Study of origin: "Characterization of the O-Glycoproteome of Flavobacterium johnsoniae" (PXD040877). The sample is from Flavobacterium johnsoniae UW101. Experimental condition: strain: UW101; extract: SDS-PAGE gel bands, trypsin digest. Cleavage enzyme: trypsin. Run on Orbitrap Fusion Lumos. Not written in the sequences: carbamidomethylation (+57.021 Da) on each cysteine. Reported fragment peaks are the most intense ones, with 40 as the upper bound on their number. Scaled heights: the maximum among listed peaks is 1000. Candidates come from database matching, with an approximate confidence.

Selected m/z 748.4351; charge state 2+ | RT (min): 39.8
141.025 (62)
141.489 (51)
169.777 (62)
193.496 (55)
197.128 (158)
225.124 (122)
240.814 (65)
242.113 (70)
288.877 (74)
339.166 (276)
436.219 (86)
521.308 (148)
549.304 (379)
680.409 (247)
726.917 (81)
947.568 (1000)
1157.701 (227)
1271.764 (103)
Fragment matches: {"y6": 680.41, "y9 +PAV": 947.57, "y11 +PI": 1157.70, "b2 +(+26)-PT": 225.12, "b3 +N": 339.17, "b4 +P": 436.22, "b5 +I": 549.30, "a2": 197.13, "a5": 521.31}
Peptide call: (+26)-PTNPIPAVPIPTPR
Confidence: 40%
Other contenders: -